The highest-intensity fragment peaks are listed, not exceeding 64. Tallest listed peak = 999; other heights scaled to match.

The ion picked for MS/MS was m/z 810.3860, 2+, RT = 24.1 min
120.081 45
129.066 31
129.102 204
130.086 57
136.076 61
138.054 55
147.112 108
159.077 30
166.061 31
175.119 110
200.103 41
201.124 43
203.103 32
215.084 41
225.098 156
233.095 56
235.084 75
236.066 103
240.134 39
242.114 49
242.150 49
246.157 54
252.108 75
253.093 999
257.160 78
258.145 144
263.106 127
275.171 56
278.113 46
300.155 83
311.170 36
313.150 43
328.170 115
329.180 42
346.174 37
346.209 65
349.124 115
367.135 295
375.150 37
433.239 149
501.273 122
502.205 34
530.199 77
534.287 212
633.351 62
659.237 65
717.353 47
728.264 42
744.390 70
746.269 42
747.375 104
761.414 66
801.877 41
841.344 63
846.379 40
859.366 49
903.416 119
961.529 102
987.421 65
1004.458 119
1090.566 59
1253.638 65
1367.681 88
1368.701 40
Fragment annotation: 129.102 is y1-H2O, 130.086 is y1-NH3, 136.076 is immonium Y, 147.112 is y1, 159.077 is internal SA, 200.103 is internal AQ, 201.124 is internal SI, 225.098 is a2, 235.084 is b2-H2O, 242.150 is internal IQ, 252.108 is internal HN, 253.093 is b2, 257.160 is y2-H2O, 258.145 is y2-NH3, 275.171 is y2, 278.113 is internal NY, 329.180 is y3-NH3, 346.209 is y3, 349.124 is b3-H2O, 367.135 is b3, 433.239 is y4, 502.205 is a4, 530.199 is b4, 534.287 is y5, 633.351 is y6, 659.237 is b5, 728.264 is b6-H2O, 744.390 is y7-NH3, 746.269 is b6, 761.414 is y7, 801.877 is p-NH3^2, 841.344 is b7-H2O, 859.366 is b7, 961.529 is y9, 987.421 is b8, 1090.566 is y10, 1253.638 is y11, 1367.681 is y12
Call: DHNYESIQVTSAQK (99%)
Modifications: none
Chemical formula: C68H106N20O26
Monoisotopic mass: 1618.7587 Da
Precursor error: -0.8 ppm
Explained intensity: 70%
Bond coverage: 12 of 13
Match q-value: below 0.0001
From protein: Delta(3,5)-Delta(2,4)-dienoyl-CoA isomerase, mitochondrial (Ech1, O35459)
Location: 51-64
Protein's organism: Mus musculus
Termini: one end was not made by the enzyme
Stretches of unproven order: D1-H2

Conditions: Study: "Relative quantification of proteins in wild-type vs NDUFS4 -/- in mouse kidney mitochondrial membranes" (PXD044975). Sample origin: Mus musculus. The sample: material: kidney mitochondrial membranes; genotype: wild type; health: healthy; time: age 4-5 weeks. The protein sample was treated with trypsin for digestion. Setup: Q Exactive HF, HCD.